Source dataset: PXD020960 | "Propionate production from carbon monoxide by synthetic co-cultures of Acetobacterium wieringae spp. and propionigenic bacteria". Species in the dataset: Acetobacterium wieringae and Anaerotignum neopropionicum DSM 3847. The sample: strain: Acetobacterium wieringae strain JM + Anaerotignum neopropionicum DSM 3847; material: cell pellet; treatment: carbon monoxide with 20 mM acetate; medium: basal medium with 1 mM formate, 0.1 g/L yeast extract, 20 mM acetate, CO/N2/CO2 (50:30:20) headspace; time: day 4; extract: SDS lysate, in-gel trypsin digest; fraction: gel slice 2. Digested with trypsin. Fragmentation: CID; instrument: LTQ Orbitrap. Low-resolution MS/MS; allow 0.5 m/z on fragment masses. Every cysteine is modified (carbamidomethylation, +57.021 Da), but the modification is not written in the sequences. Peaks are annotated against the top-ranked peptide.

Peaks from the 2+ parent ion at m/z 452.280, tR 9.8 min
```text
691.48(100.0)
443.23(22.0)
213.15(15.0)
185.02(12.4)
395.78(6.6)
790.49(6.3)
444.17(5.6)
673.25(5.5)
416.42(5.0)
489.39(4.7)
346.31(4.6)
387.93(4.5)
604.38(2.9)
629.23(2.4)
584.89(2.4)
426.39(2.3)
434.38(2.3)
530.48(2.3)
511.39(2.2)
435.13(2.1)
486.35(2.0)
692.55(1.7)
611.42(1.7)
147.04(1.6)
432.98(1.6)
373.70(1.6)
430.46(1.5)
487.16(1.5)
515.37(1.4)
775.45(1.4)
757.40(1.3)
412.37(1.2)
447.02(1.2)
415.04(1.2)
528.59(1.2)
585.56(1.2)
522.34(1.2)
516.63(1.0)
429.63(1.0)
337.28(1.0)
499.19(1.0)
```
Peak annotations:
m/z 185.02: a2
m/z 213.15: b2
m/z 346.31: y6 2+
m/z 395.78: y7 2+
m/z 443.23: parent-H2O 2+
m/z 489.39: y4
m/z 604.38: y5
m/z 629.23: b6
m/z 673.25: y6-H2O
m/z 691.48: y6
m/z 692.55: y6 isotope
m/z 790.49: y7
Ranked matches: {"IVSDTIKK": 0.99}
Elemental formula: C40H74N10O13 | Calculated monoisotopic mass: 902.5437 Da | Explained intensity: 77% | Backbone bonds with an ion: 5 of 7 | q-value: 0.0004 | Precursor neutral mass: 902.545 Da